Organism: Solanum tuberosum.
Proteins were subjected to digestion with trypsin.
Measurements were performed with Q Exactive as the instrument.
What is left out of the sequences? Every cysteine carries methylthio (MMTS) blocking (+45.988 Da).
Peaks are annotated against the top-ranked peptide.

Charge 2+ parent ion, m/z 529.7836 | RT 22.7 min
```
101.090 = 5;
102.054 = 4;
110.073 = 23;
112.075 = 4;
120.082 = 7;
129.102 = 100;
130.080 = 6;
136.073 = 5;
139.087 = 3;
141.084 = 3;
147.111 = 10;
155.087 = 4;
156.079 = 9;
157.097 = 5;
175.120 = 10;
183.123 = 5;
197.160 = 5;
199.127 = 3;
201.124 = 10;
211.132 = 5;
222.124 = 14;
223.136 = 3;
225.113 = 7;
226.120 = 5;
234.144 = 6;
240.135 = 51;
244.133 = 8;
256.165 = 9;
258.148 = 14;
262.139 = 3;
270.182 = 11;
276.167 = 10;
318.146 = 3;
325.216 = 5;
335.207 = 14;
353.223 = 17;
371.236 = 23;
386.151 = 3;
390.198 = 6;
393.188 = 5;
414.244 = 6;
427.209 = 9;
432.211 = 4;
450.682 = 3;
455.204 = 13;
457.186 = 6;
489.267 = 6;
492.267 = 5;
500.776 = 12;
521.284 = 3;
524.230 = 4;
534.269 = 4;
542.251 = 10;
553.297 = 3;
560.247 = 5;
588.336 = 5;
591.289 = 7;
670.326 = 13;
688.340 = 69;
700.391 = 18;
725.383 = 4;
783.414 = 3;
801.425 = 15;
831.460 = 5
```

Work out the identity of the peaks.
- a1, 102.054
- Imm-H, 110.073
- y1-H2O, 129.102
- Imm-Y, 136.073
- y1, 147.111
- y2, 234.144
- b2-H2O, 240.135
- b2, 258.148
- int. PGY, 318.146
- b3-H2O, 353.223
- b3, 371.236
- int. PGYH, 455.204
- y4, 534.269
- y5, 591.289
- y6-H2O, 670.326
- y6, 688.340
- y7-H2O, 783.414
- y7, 801.425

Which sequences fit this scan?
EKLPGYHSK (99%)

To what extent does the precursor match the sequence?
We calculate m/z 529.7851, so the error is -2.8 ppm.

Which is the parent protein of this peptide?
Dehydrin (KY290_022885, A0ABQ7V5P0), residues 191 to 199 (shared; other genes: 2).